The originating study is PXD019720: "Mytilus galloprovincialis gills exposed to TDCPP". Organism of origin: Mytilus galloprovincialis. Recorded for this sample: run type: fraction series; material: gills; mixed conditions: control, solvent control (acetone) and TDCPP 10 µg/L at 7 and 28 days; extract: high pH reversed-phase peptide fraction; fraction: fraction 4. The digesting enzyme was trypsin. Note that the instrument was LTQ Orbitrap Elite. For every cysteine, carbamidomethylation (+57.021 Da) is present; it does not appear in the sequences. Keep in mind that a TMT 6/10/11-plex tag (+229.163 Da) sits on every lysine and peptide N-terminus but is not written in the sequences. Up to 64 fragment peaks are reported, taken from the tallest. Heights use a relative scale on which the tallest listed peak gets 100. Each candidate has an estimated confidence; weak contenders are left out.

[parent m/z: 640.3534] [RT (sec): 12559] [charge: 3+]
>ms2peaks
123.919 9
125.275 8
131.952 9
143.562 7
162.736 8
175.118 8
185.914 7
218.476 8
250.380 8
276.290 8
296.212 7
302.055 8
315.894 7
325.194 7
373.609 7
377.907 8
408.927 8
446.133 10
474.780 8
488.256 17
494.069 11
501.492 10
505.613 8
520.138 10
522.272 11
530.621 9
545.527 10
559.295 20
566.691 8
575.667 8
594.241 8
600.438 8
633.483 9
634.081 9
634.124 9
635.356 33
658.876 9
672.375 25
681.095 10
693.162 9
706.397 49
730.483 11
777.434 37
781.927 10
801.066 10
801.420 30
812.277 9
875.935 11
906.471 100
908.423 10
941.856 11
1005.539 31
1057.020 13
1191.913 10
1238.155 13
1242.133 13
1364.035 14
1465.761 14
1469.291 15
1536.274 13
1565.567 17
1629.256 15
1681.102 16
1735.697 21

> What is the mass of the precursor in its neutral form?
1918.038 Da, which is the difference m/z − 1.00728 multiplied by 3.

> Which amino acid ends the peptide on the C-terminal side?
Arginine (R)

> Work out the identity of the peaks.
175.118 = y1; 488.256 = y5; 559.295 = y6; 672.375 = y7; 801.420 = y8; 522.272 = b2; 635.356 = b3; 706.397 = b4; 777.434 = b5; 906.471 = b6; 1005.539 = b7

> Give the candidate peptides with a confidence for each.
EYLAAEVLELAGNAAR, 99%